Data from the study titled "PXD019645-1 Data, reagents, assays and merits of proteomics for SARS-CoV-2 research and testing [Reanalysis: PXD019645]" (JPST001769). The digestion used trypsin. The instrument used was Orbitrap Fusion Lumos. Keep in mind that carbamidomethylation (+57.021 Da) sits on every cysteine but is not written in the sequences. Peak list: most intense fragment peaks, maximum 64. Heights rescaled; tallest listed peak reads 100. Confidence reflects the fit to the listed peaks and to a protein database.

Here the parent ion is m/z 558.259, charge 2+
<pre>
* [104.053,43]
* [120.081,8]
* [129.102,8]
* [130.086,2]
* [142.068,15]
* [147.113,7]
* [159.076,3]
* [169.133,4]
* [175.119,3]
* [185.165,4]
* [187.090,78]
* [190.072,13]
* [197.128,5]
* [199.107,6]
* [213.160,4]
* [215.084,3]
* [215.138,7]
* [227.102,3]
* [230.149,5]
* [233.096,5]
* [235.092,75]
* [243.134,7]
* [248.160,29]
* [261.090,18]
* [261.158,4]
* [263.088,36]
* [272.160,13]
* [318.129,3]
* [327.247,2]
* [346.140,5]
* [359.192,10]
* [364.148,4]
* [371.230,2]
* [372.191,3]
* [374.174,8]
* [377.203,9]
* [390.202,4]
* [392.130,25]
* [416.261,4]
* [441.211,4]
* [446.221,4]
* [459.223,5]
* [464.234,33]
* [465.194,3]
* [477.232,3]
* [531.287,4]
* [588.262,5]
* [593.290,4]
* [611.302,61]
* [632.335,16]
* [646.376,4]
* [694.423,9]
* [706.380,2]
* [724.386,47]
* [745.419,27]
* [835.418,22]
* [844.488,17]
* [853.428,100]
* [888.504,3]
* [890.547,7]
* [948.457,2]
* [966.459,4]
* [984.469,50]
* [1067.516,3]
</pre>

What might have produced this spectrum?
MMEIFSETK (confidence 99%)

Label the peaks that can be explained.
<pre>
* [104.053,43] immonium M
* [120.081,8] immonium F
* [129.102,8] y1-H2O+
* [130.086,2] y1-NH3+
* [142.068,15] ?
* [147.113,7] y1+
* [159.076,3] ?
* [169.133,4] ?
* [175.119,3] ?
* [185.165,4] ?
* [187.090,78] ?
* [190.072,13] ?
* [197.128,5] ?
* [199.107,6] ?
* [213.160,4] ?
* [215.084,3] ?
* [215.138,7] EI-CO internal
* [227.102,3] ?
* [230.149,5] y2-H2O+
* [233.096,5] ME-CO internal
* [235.092,75] a2+
* [243.134,7] EI internal
* [248.160,29] y2+
* [261.090,18] ME internal
* [261.158,4] IF internal
* [263.088,36] b2+
* [272.160,13] ?
* [318.129,3] SET internal
* [327.247,2] ?
* [346.140,5] FSE-H2O internal
* [359.192,10] y3-H2O+
* [364.148,4] FSE internal
* [371.230,2] ?
* [372.191,3] EIF-H2O internal
* [374.174,8] MEI internal
* [377.203,9] y3+
* [390.202,4] EIF internal
* [392.130,25] b3+
* [416.261,4] ?
* [441.211,4] ?
* [446.221,4] y4-H2O+
* [459.223,5] ?
* [464.234,33] y4+
* [465.194,3] FSET internal
* [477.232,3] EIFS internal
* [531.287,4] ?
* [588.262,5] ?
* [593.290,4] y5-H2O+
* [611.302,61] y5+
* [632.335,16] ?
* [646.376,4] ?
* [694.423,9] ?
* [706.380,2] y6-H2O+
* [724.386,47] y6+
* [745.419,27] ?
* [835.418,22] y7-H2O+
* [844.488,17] ?
* [853.428,100] y7+
* [888.504,3] ?
* [890.547,7] ?
* [948.457,2] ?
* [966.459,4] y8-H2O+
* [984.469,50] y8+
* [1067.516,3] ?
</pre>

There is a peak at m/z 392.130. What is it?
The ion b3+ accounts for m/z 392.130: the first 3 residues (MME), charge 1+.

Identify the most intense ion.
m/z 853.428 is identified as y7+, representing the last 7 residues (EIFSETK), charge 1+.